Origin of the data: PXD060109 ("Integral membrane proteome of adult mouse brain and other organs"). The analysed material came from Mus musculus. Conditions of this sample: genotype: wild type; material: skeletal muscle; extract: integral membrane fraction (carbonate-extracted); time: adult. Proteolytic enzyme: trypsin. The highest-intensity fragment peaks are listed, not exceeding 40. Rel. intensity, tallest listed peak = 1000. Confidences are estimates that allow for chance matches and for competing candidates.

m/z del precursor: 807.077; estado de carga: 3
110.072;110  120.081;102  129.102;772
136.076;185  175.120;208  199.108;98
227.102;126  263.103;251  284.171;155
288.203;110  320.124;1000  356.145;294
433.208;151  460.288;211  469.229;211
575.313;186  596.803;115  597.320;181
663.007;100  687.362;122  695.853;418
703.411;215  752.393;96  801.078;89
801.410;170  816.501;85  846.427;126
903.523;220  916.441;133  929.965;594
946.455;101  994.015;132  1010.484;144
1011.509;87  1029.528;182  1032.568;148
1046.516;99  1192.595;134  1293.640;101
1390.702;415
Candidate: [Formyl]-YAGLKPEELPTC[Carbamidomethyl]ESLKDTIAR
Posterior probability: 90%
PTMs: formylation on the N-terminus and carbamidomethylation on C12 | Formula: C105H171N27O36S | Theoretical neutral mass: 2418.2101 Da | Intensity explained: 75% | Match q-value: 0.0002 | Measured neutral mass: 2418.209 Da
Peak assignments: 320.12 b3; 929.97 y16^2+; 695.85 y12^2+; 1390.70 y12; 356.15 internal PEE; 263.10 b2; 903.52 y8; 703.41 y6; 460.29 y4; 469.23 internal PEEL; 175.12 y1; 575.31 y5; 136.08 Y immonium; 1029.53 b9; 801.41 parent-NH3^3+; 433.21 b4; 1032.57 y9; 1192.60 y10; 916.44 b8; 994.02 y17^2+; 227.10 internal PE; 596.80 y10^2+; 1293.64 y11; 199.11 internal PT; 752.39 y13^2+; 801.08 parent-H2O^3+; 1011.51 b9-H2O; 816.50 y7